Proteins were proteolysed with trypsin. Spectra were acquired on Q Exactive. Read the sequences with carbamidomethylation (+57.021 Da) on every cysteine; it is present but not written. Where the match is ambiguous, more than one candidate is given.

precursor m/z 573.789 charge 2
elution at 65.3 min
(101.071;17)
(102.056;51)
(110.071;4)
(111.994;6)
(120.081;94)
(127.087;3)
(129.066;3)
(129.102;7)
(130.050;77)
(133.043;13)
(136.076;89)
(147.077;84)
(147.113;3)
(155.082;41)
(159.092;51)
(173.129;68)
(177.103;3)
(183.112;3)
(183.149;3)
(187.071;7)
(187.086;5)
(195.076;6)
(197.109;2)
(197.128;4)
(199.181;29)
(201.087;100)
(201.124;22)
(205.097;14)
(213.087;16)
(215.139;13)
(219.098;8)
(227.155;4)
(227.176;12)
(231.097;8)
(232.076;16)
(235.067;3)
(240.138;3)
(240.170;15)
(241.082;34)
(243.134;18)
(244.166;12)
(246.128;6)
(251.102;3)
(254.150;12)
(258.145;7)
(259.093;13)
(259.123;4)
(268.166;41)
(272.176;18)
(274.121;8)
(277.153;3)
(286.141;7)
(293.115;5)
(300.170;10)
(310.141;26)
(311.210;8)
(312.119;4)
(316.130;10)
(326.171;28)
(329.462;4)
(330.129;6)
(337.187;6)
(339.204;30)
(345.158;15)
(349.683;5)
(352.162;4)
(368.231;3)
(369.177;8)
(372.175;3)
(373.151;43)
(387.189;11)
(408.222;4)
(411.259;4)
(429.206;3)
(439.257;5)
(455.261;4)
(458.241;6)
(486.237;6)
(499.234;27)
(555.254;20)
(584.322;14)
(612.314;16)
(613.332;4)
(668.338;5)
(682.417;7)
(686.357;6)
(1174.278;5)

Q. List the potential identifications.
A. TVGEWIIEEA
How sure: 0.98

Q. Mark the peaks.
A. y2-H2O at 201.087; a2 at 173.129; Imm-W at 159.092; Imm-E at 102.056; int. GEW at 373.151; b2 at 201.124; b5-H2O at 555.254; b4 at 387.189; b4-H2O at 369.177; y2 at 219.098; b3 at 258.145; int. VGE at 286.141; b6 at 686.357; y3-H2O at 330.129; int. GEWI at 486.237; b6-H2O at 668.338; b3-H2O at 240.138; int. IEE at 372.175; b2-H2O at 183.112

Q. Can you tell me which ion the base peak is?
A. m/z 201.087 = y2-H2O; the last 2 residues (EA), charge 1+ after loss of water.

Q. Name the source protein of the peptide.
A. ATPase AAA (TPE_1255, S5ZU87, Treponema pedis), residues 525 to 534.